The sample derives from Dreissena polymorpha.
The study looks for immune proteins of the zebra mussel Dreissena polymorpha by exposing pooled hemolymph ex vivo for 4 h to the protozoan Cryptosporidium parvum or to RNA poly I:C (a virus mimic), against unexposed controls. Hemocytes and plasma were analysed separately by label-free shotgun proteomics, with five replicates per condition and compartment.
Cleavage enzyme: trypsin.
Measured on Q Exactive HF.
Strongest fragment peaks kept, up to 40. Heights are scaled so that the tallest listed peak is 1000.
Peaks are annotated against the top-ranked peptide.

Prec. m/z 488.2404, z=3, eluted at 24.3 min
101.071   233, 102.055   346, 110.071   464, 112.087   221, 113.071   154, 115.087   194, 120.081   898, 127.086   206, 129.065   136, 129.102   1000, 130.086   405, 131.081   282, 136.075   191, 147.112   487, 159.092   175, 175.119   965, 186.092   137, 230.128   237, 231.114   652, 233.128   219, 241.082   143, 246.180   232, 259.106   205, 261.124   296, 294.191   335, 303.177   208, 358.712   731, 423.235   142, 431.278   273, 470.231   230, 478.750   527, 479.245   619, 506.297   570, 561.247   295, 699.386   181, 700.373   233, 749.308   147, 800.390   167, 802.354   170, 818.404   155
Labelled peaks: y1 (147.112) | y2 (246.180) | y4 (506.297) | y6 (700.373) | y1-H2O (129.102) | y1-NH3 (130.086) | b2-NH3 (259.106) | b8-H2O (802.354) | a1 (101.071) | immonium H (110.071) | immonium F (120.081) | immonium Y (136.075)
Top candidate: QFGTSNQGHPYVK (high)
Elemental formula: C65H95N19O20; Precursor error: -0.5 ppm; Protein match: Uncharacterized protein (DPMN_027140, A0A9D4LU75); Position in protein: 338-350; Order not shown by the fragments: Q1-Q7, G8-H9, P10-Y11